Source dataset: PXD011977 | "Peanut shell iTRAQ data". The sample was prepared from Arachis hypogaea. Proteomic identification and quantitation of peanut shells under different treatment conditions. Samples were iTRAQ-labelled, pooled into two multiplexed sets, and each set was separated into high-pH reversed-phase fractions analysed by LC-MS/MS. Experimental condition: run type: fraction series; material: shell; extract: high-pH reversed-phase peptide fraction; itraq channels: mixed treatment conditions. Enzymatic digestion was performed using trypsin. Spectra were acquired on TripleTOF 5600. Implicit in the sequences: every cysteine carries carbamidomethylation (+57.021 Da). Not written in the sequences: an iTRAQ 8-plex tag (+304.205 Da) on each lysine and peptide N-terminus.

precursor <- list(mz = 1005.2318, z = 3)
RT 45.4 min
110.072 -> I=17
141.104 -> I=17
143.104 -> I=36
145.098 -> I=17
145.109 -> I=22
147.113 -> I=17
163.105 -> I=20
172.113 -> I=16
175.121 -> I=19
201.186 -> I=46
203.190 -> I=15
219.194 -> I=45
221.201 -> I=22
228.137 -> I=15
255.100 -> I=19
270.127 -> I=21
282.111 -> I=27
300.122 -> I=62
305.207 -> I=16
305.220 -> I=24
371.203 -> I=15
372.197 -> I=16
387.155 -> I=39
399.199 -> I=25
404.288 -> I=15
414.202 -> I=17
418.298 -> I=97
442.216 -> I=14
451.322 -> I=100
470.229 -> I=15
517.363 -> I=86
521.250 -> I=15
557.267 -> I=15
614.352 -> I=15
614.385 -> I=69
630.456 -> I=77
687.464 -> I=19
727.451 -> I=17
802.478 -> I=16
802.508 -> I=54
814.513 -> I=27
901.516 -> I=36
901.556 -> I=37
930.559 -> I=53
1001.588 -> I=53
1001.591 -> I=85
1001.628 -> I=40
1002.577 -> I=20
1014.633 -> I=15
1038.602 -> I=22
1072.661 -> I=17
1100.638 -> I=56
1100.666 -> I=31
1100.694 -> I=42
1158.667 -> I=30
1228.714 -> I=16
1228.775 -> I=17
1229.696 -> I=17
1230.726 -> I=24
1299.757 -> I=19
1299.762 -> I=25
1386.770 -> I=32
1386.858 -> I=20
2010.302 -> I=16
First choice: LVLGDQAVQASPSDVASGLSSLYK
Assignment confidence: firm
Not ruled out: none in contention
Elemental formula: C119[13C]14H221N33[15N]2O43 | Explained intensity: 52% | Backbone bonds with an ion: 18 of 23 | Observed mass: 3012.674 Da | Residues the ladder does not order: P12-V15, S17-G18, S21-L22
Identified fragments: 451.322 -> y1, 614.385 -> y2, 814.513 -> y4, 901.516 -> y5, 1014.633 -> y6, 1158.667 -> y8, 1229.696 -> y9, 418.298 -> b1, 517.363 -> b2, 630.456 -> b3, 687.464 -> b4, 802.508 -> b5, 930.559 -> b6, 1001.591 -> b7, 1100.666 -> b8, 1228.714 -> b9, 1299.757 -> b10, 1386.770 -> b11, 228.137 -> internal VQ, 282.111 -> internal PSD-H2O, 300.122 -> internal PSD, 387.155 -> internal SPSD, 414.202 -> internal LGDQ, 470.229 -> internal PSDVA